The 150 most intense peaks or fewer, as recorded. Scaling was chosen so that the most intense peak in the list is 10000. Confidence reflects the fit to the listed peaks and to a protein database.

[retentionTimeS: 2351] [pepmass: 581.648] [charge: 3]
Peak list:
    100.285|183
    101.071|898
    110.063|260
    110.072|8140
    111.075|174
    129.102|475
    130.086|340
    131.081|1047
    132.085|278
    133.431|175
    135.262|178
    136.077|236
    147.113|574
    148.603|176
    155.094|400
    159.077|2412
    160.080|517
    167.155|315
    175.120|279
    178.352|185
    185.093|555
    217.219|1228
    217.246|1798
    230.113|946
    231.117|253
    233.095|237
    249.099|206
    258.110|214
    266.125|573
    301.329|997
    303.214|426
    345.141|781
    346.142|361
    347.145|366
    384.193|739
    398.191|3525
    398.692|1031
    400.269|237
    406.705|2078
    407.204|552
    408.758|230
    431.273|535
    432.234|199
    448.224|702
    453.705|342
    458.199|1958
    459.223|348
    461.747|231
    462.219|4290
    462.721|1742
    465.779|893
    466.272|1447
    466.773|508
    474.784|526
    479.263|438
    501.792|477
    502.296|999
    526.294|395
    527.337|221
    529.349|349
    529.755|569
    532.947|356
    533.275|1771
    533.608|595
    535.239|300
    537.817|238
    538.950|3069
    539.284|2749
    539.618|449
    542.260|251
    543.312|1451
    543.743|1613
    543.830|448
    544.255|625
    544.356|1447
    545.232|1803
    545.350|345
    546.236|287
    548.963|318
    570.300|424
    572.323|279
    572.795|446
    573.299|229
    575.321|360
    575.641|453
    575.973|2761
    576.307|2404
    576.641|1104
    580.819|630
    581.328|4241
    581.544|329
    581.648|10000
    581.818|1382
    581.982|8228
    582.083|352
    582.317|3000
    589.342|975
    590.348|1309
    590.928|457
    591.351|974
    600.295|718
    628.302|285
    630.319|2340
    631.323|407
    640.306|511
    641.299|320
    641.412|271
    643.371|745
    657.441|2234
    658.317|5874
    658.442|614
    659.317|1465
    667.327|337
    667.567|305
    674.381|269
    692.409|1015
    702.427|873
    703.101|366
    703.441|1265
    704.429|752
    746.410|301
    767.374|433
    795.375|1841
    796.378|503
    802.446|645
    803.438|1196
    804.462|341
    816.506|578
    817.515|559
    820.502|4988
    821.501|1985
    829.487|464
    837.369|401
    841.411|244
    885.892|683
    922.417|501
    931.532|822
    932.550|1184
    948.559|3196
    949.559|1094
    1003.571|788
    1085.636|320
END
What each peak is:
101.071  immonium Q
110.072  immonium H
111.075  immonium H+i
129.102  y1-H2O
130.086  y1-NH3
136.077  immonium Y
147.113  y1
266.125  internal-HQ
303.214  y2
398.191  b7(2+)
398.692  b7(2+)+i
431.273  y3
453.705  b8-NH3(2+)
458.199  b4
462.219  b8(2+)
462.721  b8(2+)+i
466.272  y7-NH3(2+)
466.773  y7-NH3(2+)+i
474.784  y7(2+)
535.239  b9-NH3(2+)
543.312  y8(2+)
544.356  y4
545.232  b5
546.236  b5+i
575.641  p-H2O(3+)
575.973  p-NH3(3+)
576.307  p-NH3(3+)+i
576.641  p-NH3(3+)+2i
581.648  p(3+)
581.982  p(3+)+i
582.317  p(3+)+2i
600.295  b10(2+)
630.319  a6
631.323  a6+i
640.306  b6-H2O
643.371  y10(2+)
657.441  y5
658.317  b6
658.442  y5+i
659.317  b6+i
767.374  a7
795.375  b7
796.378  b7+i
820.502  y6
821.501  y6+i
931.532  y7-NH3
948.559  y7
949.559  y7+i
Best match: RDADSIHQYLLQRK (prob. 99%)
Modified residues: none | Monoisotopic mass: 1741.9224 Da | Bonds covered: 10 of 13 | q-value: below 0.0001 | Taxon: Mus musculus | Observed mass: 1741.922 Da
Probably co-isolated: SAADLISQARK/2 at m/z 580.32, with b2 159.077, b3 230.113, b4 345.141, y5 589.342, y6 702.427

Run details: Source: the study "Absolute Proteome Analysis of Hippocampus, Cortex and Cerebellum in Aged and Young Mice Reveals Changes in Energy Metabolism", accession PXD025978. Organism(s): Mus musculus. Recorded for this sample: strain: C57BL/10J; extract: SDS lysate, MED FASP LysC and trypsin digest. The digesting enzyme was trypsin. Fragmentation by HCD; spectra measured on Q Exactive HF.